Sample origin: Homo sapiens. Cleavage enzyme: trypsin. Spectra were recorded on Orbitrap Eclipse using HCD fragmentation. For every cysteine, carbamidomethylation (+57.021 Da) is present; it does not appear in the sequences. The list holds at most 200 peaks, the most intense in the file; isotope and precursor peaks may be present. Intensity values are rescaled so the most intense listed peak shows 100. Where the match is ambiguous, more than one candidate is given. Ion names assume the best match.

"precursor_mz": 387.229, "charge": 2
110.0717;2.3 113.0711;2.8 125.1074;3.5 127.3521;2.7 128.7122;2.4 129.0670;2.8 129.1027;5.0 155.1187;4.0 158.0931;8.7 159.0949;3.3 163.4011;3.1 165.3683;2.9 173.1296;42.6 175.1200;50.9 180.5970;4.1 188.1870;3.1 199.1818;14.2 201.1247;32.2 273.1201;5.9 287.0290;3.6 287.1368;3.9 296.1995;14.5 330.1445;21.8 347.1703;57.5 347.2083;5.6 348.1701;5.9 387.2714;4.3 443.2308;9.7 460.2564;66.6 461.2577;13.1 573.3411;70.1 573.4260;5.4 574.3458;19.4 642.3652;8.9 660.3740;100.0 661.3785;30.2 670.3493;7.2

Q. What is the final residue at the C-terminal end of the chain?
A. Arginine (R).

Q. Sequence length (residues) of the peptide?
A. Number of residues: 7.

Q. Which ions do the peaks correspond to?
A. 175.1200 y1+; 347.1703 y3+; 460.2564 y4+; 573.3411 y5+; 660.3740 y6+; 201.1247 b2+; 158.0931 y1-NH3+; 273.1201 y2-NH3+; 330.1445 y3-NH3+; 443.2308 y4-NH3+; 642.3652 y6-H2O+; 296.1995 b3-H2O+; 173.1296 a2+; 348.1701 y3+ isotope; 461.2577 y4+ isotope; 574.3458 y5+ isotope; 661.3785 y6+ isotope

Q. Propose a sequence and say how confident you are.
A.
- LSLIGDR, 99%

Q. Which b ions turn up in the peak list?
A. b2.